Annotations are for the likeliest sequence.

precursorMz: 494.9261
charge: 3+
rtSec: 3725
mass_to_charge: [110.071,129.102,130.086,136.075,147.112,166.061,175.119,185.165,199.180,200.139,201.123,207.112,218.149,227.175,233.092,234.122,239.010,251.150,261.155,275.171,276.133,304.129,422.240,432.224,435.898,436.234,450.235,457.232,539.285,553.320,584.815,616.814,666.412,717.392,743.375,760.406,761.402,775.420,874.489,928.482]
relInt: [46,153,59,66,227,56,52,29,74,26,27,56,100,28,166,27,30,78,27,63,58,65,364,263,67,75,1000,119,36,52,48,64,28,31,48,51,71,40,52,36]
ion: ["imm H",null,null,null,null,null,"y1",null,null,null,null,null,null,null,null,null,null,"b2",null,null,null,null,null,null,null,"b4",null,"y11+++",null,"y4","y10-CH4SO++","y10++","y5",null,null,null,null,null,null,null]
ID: IHGQSFM[+15.9949]LHQIR
Confidence in the match: 90%
Modifications: oxidation on M7
Molecular formula: C65H103N21O17S
Theoretical neutral mass: 1481.7562 Da
Precursor error: +0.2 ppm
Cleavages seen: 6 of 11
Neutral mass: 1481.756 Da

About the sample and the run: Experimental condition: organism: Saccharomyces cerevisiae. Protease: trypsin. Note that fragmentation was by HCD.